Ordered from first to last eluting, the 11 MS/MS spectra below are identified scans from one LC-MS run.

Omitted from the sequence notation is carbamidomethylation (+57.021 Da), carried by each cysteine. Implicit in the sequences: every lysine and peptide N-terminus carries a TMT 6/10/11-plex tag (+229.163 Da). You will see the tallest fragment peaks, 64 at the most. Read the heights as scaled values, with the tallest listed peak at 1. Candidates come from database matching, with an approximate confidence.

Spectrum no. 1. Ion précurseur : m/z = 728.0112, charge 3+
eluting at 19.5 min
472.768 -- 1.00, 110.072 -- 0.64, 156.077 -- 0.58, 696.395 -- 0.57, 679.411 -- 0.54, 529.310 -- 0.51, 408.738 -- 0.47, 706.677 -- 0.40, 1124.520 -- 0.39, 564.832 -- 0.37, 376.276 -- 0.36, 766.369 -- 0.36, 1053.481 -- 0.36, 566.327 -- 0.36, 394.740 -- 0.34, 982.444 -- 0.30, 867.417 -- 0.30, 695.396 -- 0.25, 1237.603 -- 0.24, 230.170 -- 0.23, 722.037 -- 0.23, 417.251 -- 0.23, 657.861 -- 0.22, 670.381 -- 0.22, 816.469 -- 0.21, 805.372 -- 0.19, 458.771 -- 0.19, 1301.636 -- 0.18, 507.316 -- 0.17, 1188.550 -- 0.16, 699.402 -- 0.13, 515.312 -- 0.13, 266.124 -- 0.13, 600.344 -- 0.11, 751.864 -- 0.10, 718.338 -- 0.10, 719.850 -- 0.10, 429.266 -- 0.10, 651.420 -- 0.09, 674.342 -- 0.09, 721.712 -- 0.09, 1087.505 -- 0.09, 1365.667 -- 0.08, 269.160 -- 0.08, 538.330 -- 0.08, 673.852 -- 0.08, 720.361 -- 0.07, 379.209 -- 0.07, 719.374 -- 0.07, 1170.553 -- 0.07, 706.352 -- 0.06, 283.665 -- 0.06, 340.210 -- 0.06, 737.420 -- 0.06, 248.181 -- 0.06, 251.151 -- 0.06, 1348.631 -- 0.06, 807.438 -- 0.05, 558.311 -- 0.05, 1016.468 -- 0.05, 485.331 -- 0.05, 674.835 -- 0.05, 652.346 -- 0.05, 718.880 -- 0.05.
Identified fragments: y1 +K = 376.276; y2 +M = 507.316; y3 +Y = 670.381; y4 +H = 807.438; b3 +GVV = 485.331; b5 +HD = 737.420; precursor-CH4SO+++ = 706.677; imm(H) = 110.072; tag ion = 230.170
Peptide: GVVHDDM(ox)ECSHYMK [90%]
PTMs: oxidation on M7
Calculated monoisotopic mass: 2181.0059 Da
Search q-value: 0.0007

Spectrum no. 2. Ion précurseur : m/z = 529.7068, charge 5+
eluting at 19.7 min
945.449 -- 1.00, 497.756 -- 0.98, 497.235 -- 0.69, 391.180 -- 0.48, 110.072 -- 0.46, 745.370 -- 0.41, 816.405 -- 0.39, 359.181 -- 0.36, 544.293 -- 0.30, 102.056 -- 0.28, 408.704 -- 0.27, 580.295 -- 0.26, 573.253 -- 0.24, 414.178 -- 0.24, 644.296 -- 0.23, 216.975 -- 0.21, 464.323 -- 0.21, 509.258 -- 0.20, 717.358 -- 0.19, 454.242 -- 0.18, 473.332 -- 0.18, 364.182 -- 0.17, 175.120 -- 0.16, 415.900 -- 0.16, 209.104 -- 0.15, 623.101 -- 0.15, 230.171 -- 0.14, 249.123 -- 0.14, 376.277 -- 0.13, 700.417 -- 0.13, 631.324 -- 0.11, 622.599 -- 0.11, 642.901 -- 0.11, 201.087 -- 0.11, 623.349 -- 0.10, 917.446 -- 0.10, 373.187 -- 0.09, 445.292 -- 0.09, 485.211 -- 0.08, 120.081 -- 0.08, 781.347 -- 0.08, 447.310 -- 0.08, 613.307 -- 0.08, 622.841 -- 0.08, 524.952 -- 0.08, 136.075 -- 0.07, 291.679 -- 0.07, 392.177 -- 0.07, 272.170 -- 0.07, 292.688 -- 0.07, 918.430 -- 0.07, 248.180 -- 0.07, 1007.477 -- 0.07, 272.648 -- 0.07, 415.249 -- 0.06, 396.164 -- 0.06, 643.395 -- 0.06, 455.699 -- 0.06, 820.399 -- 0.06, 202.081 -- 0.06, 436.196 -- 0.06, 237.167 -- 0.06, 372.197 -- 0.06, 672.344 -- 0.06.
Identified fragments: y1 +K = 376.277; y2 +P = 473.332; y2++ = 237.167; y4++ +PK = 464.323; y7++ +IDE = 642.901; y8++ +D = 700.417; b6++ = 623.349; b6+++ = 415.900; b7+++ +D = 454.242; b7-NH3++ = 672.344; imm(E) = 102.056; tag ion = 230.171
Peptide: KEEREDDIDEPKPK [90%]
PTMs: only the fixed ones
Calculated monoisotopic mass: 2643.4891 Da
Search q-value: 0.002
Organism: Rattus norvegicus

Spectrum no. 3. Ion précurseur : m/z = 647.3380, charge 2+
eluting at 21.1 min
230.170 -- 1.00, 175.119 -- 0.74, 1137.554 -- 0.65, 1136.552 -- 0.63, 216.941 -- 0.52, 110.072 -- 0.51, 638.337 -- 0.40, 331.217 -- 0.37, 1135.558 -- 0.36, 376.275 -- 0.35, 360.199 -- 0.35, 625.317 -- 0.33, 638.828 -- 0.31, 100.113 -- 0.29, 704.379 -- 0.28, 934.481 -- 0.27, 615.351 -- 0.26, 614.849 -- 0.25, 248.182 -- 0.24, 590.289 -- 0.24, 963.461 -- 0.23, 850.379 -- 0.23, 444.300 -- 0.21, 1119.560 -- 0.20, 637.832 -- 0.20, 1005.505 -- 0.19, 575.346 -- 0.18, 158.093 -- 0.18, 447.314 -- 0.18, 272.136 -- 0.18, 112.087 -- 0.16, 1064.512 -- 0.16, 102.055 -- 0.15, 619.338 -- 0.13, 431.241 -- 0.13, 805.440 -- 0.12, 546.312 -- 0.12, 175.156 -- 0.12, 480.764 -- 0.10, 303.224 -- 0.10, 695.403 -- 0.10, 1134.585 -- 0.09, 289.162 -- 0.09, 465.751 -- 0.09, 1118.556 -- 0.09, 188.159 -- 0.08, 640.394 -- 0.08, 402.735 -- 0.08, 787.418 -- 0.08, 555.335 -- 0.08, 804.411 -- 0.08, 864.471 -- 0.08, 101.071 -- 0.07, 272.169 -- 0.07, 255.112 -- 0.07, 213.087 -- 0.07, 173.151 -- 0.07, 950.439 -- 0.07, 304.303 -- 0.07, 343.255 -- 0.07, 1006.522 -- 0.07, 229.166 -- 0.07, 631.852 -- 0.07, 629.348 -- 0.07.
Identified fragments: y1 +R = 175.119; y2 +N = 289.162; y3 +A = 360.199; y5 +TE = 590.289; y7 +ME = 850.379; y8 +I = 963.461; b1 +T = 331.217; b2 +I = 444.300; b3 +M = 575.346; b4 +E = 704.379; b5 +T = 805.440; b6 +E = 934.481; b7 +A = 1005.505; b8 +N = 1119.560; y1-NH3 = 158.093; y2-NH3 = 272.136; b5-H2O = 787.418; a1 = 303.224; precursor-H2O++ = 638.337; precursor-NH3++ = 638.828; imm(E) = 102.055; imm(R-NH3) = 112.087; tag ion = 230.170
Peptide: TIMETEANR [99%]
PTMs: only the fixed ones
Calculated monoisotopic mass: 1292.6597 Da
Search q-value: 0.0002
Organism: Rattus norvegicus

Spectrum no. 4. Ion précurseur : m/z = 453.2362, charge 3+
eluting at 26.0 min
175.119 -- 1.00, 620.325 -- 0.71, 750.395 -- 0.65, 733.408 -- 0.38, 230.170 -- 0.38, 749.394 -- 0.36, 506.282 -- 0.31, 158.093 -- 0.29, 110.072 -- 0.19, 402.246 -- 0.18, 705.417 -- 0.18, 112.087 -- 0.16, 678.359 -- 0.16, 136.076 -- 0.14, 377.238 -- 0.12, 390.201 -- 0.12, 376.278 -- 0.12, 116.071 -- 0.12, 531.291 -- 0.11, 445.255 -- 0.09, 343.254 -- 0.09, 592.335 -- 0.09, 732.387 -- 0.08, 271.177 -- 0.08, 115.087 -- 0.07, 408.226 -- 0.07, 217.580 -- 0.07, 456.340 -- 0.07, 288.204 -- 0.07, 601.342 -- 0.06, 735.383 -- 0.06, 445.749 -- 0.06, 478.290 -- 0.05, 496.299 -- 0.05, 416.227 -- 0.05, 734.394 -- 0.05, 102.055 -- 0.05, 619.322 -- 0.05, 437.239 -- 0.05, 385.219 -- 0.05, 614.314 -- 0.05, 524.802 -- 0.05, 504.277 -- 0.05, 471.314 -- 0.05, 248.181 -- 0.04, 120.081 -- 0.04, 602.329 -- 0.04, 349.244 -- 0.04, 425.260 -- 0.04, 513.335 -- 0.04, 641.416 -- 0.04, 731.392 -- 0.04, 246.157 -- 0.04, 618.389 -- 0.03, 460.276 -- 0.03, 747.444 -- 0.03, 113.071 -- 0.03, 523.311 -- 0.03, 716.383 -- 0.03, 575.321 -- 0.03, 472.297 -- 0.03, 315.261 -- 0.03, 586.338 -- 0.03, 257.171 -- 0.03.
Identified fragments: y1 +R = 175.119; y5 = 614.314; b1 +C = 390.201; y1-NH3 = 158.093; imm(R-NH3) = 112.087; tag ion = 230.170
Peptide: CPLGSPMNPR [85%]
PTMs: only the fixed ones
Calculated monoisotopic mass: 1356.6845 Da
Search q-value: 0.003
Organism: Rattus norvegicus

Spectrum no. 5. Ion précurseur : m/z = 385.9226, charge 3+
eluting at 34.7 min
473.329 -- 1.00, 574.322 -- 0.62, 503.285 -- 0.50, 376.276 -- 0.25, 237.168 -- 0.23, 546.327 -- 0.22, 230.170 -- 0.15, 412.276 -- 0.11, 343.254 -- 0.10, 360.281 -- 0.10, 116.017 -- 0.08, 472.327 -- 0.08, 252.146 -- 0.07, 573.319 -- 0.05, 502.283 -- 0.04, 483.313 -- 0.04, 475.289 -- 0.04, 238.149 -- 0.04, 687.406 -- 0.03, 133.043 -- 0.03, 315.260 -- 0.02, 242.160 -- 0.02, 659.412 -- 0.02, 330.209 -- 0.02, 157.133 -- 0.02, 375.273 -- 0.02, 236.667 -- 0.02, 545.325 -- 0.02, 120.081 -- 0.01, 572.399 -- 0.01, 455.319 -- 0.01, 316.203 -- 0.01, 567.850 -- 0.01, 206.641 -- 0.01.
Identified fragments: y1 +K = 376.276; y2 +P = 473.329; y2++ = 237.168; y3 +V = 572.399; y2-H2O = 455.319; tag ion = 230.170
Peptide: GSIPVPK [85%]
PTMs: only the fixed ones
Calculated monoisotopic mass: 1154.7429 Da
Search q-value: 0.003
Organism: Rattus norvegicus

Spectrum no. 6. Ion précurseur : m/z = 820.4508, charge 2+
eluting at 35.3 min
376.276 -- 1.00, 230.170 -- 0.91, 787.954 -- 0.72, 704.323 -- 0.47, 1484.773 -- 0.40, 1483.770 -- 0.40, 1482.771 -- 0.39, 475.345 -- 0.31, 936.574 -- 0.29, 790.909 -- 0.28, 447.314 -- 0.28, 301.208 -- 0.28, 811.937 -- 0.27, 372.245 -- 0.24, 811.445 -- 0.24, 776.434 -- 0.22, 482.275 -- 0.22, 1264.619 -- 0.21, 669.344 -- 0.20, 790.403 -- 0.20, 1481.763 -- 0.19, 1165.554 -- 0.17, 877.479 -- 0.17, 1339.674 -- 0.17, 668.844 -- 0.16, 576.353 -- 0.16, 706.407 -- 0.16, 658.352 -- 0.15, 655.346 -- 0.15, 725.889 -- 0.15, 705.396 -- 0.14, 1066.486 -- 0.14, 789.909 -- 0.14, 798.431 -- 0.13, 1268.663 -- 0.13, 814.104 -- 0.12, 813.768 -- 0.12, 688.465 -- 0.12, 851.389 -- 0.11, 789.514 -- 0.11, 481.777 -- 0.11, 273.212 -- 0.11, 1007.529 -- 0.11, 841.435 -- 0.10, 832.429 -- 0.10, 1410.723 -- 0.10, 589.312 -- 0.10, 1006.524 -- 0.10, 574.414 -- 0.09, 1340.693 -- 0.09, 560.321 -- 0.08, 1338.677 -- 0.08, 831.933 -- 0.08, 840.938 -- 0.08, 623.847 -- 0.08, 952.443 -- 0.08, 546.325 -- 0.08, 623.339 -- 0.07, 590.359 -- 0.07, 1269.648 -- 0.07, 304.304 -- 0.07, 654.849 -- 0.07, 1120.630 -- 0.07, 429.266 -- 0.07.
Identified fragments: y1 +K = 376.276; y2 +V = 475.345; y3 +V = 574.414; y6 +FTN = 936.574; y9 +GCD = 1268.663; b1 +A = 301.208; b2 +A = 372.245; b3 +G = 429.266; b5 +CD = 704.323; b6 +F = 851.389; b7 +T = 952.443; b8 +N = 1066.486; b9 +V = 1165.554; b10 +V = 1264.619; a1 = 273.212; precursor-H2O++ = 811.445; precursor-NH3++ = 811.937; tag ion = 230.170
Peptide: AAGCDFTNVVK [99%]
PTMs: only the fixed ones
Calculated monoisotopic mass: 1638.8805 Da
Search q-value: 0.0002

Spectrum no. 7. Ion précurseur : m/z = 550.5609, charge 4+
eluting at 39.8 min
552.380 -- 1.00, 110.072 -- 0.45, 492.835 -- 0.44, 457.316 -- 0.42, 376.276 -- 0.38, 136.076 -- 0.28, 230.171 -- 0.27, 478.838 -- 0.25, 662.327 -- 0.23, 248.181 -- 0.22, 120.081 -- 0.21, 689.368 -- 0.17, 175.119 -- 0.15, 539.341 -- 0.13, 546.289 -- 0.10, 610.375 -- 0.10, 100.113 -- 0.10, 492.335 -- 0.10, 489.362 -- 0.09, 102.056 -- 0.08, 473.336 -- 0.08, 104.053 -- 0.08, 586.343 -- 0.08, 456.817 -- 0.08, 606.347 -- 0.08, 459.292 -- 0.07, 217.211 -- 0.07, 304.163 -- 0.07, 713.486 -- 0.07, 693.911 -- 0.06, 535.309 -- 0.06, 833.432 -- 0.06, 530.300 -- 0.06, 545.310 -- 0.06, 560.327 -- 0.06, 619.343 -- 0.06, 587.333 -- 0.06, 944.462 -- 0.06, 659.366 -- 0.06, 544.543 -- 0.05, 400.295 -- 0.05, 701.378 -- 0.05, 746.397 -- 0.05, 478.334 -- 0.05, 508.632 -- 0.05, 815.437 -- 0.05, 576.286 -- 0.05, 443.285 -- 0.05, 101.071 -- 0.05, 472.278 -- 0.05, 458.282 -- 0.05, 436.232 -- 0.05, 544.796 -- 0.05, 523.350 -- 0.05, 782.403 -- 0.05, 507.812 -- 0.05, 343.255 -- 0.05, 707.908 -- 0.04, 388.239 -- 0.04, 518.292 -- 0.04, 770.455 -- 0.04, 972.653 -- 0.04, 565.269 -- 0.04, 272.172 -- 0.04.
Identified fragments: y1 +K = 376.276; y2 +Y = 539.341; y3 +A = 610.375; y6++ +PPL = 459.292; y7++ +P = 507.812; b3 +AAA = 443.285; b5 +SG = 587.333; b6 +N = 701.378; b8 +EN = 944.462; imm(Q) = 101.071; imm(E) = 102.056; imm(Y) = 136.076; tag ion = 230.171
Peptide: AAASGNENIQPPPLAYK [99%]
PTMs: only the fixed ones
Calculated monoisotopic mass: 2198.2101 Da
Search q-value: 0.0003

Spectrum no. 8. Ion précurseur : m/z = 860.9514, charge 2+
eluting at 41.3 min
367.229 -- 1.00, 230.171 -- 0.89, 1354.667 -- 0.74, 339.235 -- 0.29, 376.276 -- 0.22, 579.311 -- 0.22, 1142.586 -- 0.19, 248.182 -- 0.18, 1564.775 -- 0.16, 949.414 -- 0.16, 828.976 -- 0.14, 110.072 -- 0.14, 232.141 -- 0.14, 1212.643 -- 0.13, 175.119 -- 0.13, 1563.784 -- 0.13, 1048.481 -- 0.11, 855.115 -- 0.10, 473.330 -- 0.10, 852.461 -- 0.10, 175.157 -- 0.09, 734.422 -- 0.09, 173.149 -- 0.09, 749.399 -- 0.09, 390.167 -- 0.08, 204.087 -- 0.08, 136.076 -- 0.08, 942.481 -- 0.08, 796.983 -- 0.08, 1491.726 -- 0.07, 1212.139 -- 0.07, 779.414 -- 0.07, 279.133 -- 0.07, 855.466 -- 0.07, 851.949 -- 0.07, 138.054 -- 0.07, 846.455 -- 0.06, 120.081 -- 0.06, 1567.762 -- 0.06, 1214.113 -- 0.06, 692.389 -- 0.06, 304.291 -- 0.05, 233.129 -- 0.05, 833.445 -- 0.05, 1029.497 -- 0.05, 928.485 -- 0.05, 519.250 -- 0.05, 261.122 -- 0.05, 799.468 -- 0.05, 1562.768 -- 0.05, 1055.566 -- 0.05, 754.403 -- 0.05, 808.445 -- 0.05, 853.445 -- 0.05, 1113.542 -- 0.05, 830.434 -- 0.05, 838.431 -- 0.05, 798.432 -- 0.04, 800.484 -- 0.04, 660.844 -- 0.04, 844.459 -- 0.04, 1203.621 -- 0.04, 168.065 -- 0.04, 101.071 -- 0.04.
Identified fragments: y1 +R = 175.119; y2 +G = 232.141; y5 +GTE = 519.250; y9 = 1029.497; y10 +I = 1142.586; y12 +PD = 1354.667; b1 +H = 367.229; b3 +PD = 579.311; b4 +I = 692.389; b5 +S = 779.414; b6 +Y = 942.481; b7 +I = 1055.566; a1 = 339.235; precursor-H2O++ = 851.949; imm(H) = 110.072; imm(F) = 120.081; imm(Y) = 136.076; tag ion = 230.171
Peptide: HPDISYIFGTEGR [99%]
PTMs: only the fixed ones
Calculated monoisotopic mass: 1719.8783 Da
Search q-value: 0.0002
Organism: Rattus norvegicus

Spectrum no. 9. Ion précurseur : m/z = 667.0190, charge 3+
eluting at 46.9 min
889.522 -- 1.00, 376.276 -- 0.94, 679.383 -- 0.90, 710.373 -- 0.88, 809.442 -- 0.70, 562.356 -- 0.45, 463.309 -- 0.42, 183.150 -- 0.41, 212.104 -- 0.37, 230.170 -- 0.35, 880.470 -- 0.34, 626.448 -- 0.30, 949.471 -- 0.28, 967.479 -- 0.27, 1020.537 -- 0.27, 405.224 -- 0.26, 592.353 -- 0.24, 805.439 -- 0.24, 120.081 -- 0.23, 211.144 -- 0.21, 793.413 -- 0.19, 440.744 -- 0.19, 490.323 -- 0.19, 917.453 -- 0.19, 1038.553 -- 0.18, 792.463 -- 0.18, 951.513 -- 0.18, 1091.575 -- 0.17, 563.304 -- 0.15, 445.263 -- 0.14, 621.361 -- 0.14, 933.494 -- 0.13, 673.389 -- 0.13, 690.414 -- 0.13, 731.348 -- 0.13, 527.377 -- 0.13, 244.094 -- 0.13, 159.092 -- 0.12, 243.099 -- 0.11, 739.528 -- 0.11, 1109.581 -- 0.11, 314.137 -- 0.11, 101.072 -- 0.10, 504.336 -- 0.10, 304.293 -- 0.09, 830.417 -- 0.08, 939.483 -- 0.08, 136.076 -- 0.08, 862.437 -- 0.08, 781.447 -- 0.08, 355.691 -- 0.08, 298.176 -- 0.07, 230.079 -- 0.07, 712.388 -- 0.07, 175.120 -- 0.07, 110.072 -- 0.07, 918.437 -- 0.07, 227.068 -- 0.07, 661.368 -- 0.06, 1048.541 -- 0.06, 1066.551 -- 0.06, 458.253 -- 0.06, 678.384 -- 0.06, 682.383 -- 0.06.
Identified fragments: y1 +K = 376.276; y2 +W = 562.356; y3 +Q = 690.414; y4 +D = 805.439; y5 +Q = 933.494; b2 +FI = 490.323; b3 +M = 621.361; b4 +G = 678.384; b5 +D = 793.413; b7 +SS = 967.479; b8 +V = 1066.551; y3-NH3 = 673.389; y5-H2O++ = 458.253; b6-H2O = 862.437; b7-H2O = 949.471; b8-H2O = 1048.541; a7 = 939.483; imm(Q) = 101.072; imm(F) = 120.081; imm(W) = 159.092; tag ion = 230.170
Peptide: FIMGDSSVQDQWK [99%]
PTMs: only the fixed ones
Calculated monoisotopic mass: 1998.0286 Da
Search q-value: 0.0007
Organism: Rattus norvegicus
Probable second peptide in the scan: GFEFVAASAPISESK/3 at m/z 666.71, with y2 = 463.309; b3 = 563.304; y3 = 592.353; y4 = 679.383; b4 = 710.373; y5 = 792.463; b5 = 809.442; y6 = 889.522; b7 = 951.513; b8 = 1038.553; b9 = 1109.581

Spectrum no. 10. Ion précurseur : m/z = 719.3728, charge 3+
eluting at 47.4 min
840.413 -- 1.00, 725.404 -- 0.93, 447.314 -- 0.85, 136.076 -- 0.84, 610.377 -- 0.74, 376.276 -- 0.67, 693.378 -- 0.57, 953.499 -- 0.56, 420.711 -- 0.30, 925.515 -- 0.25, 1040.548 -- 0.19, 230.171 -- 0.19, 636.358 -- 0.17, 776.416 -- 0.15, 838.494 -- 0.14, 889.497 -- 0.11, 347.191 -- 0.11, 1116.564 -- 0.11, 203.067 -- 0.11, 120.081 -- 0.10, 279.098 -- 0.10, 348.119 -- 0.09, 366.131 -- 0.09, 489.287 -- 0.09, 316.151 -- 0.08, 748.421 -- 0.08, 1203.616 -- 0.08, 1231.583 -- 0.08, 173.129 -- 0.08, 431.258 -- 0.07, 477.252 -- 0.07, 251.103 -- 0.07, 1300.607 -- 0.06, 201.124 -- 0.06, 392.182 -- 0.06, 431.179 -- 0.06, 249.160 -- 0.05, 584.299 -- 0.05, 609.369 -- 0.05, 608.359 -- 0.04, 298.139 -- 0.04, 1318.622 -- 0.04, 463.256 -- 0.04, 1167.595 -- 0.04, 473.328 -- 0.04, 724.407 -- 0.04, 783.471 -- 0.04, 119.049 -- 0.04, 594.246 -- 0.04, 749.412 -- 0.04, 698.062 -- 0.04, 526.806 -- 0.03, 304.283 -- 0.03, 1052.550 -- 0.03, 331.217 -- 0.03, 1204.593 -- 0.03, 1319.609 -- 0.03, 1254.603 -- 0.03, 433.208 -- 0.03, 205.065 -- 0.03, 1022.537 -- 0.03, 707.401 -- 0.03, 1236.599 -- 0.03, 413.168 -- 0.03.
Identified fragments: y1 +K = 376.276; y2 +A = 447.314; y3 +Y = 610.377; y4 +D = 725.404; y5 +L = 838.494; y6 +S = 925.515; y7 +D = 1040.548; y8 +Y = 1203.616; b1 +T = 331.217; b3 +TG = 489.287; b4 +F = 636.358; b5 +G = 693.378; b6 +M(ox) = 840.413; b7 +I = 953.499; b8 +Y = 1116.564; b9 +D = 1231.583; b10 +S = 1318.622; y4-H2O = 707.401; y7-H2O = 1022.537; b6-CH4SO = 776.416; b7-CH4SO = 889.497; b9-CH4SO = 1167.595; b10-H2O = 1300.607; a4 = 608.359; internal-SL-CO = 173.129; internal-SL = 201.124; internal-DS = 203.067; internal-GM(ox) = 205.065; internal-YD-CO = 251.103; internal-YD = 279.098; internal-DSL-H2O = 298.139; internal-DSL = 316.151; internal-YDS-H2O = 348.119; internal-YDS = 366.131; internal-IYD = 392.182; internal-DSLD = 431.179; imm(F) = 120.081; imm(Y) = 136.076; tag ion = 230.171
Peptide: TTGFGM(ox)IYDSLDYAK [99%]
PTMs: oxidation on M6
Calculated monoisotopic mass: 2155.0913 Da
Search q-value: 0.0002

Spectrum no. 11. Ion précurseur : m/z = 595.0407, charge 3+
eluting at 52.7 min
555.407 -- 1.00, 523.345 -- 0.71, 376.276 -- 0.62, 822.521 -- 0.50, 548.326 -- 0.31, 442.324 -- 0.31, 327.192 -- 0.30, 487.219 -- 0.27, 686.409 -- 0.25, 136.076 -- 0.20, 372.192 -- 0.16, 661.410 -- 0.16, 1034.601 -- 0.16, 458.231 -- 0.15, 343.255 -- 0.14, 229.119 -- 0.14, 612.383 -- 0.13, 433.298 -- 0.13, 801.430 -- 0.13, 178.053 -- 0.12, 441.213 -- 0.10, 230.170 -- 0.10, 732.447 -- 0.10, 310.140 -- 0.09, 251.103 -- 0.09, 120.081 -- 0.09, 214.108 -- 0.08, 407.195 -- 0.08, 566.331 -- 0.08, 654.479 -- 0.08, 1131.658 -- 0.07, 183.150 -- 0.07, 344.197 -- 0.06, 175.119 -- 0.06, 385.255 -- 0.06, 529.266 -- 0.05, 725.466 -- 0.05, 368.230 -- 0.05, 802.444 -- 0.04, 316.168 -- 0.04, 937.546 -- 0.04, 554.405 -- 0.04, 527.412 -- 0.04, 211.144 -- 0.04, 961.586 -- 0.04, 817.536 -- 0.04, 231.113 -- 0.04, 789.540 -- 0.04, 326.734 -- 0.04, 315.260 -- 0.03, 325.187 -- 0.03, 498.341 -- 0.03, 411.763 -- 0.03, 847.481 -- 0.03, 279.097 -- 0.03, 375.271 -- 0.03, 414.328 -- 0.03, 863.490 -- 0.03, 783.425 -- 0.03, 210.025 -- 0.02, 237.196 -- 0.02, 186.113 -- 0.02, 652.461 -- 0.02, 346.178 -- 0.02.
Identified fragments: y1 +R = 175.119; y3 +PL = 385.255; y4 +L = 498.341; y5 +N = 612.383; y6 +L = 725.466; y7 +P = 822.521; y7++ = 411.763; y8 +D = 937.546; y9 +P = 1034.601; y10 +P = 1131.658; y10++ = 566.331; b1 +L = 343.255; b2 +V = 442.324; b3 +L = 555.407; b4 +P = 652.461; b7 +PPD = 961.586; y3-NH3 = 368.230; a1 = 315.260; a2 = 414.328; a3 = 527.412; internal-PPD = 310.140; internal-PLN = 325.187; internal-PPPD = 407.195; tag ion = 230.170
Peptide: LVLPPPDPLNLPLR [99%]
PTMs: only the fixed ones
Calculated monoisotopic mass: 1782.0970 Da
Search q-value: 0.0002
Organism: Rattus norvegicus

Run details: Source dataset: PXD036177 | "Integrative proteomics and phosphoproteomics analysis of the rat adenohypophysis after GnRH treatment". This sample is of Rattus norvegicus origin. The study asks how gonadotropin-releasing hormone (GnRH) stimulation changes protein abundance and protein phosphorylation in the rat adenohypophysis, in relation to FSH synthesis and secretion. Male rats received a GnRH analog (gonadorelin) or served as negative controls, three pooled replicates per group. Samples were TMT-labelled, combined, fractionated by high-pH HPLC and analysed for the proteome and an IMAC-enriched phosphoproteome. Experimental condition: material: adenohypophysis; multiplexed conditions: negative control and GnRH (gonadorelin) treated. The protease used was trypsin. Acquisition: HCD on Q Exactive HF.